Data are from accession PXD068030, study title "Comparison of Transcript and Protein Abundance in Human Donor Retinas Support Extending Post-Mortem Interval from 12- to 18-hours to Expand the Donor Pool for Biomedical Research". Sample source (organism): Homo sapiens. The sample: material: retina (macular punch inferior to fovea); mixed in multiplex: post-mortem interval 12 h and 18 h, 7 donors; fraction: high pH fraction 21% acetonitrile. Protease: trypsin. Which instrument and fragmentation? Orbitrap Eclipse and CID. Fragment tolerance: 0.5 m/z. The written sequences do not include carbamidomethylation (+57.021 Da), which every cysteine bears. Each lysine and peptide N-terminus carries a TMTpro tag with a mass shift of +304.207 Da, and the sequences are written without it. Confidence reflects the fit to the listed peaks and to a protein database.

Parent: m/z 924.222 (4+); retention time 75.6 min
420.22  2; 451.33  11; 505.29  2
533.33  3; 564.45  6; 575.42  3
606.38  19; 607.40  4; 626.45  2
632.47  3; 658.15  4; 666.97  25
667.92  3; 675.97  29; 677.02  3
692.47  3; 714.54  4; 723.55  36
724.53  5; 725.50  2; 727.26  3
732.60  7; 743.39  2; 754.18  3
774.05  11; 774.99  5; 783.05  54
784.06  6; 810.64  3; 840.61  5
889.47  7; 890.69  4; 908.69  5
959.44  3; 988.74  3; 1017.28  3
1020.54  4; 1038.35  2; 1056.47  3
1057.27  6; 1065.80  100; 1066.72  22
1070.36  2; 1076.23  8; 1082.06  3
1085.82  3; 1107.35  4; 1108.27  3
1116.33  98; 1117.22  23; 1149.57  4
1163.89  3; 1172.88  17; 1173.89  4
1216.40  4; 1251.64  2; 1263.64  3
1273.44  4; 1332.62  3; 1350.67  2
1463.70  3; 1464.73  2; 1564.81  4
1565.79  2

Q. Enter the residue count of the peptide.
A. Length: 29 residues.

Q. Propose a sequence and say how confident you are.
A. EATPGEMENSITPGCPVIGVVNDNSEQLK, 99%

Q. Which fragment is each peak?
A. 451.33 (y1 +K); 564.45 (y2 +L); 692.47 (y3 +Q); 1251.64 (y8); 626.45 (y8++); 1017.28 (y16++); 1065.80 (y17++ +P); 1116.33 (y18++ +T); 1216.40 (y20++ +SI); 1273.44 (y21++ +N); 505.29 (b2 +EA); 606.38 (b3 +T); 889.47 (b6 +PGE); 1020.54 (b7 +M); 1149.57 (b8 +E); 1263.64 (b9 +N); 1463.70 (b11 +SI); 1564.81 (b12 +T); 783.05 (b12++); 1332.62 (b10-H2O); 774.05 (b12-H2O++); 666.97 (y9-H2O++ or b10-H2O++); 675.97 (y9++ or b10++); 1172.88 (y19++ or b20++); 607.40 (b3 M+1); 1464.73 (b11 M+1)

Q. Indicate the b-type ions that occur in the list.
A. b2, b3, b6, b7, b8, b9, b11 and b12.

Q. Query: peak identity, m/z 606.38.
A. The signal at m/z 606.38 corresponds to b3, namely the first 3 residues (EAT), charge 1+.

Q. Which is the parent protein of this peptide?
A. Isoform 3 of Microtubule-associated protein 4 (MAP4, P27816-3), residues 200 to 228.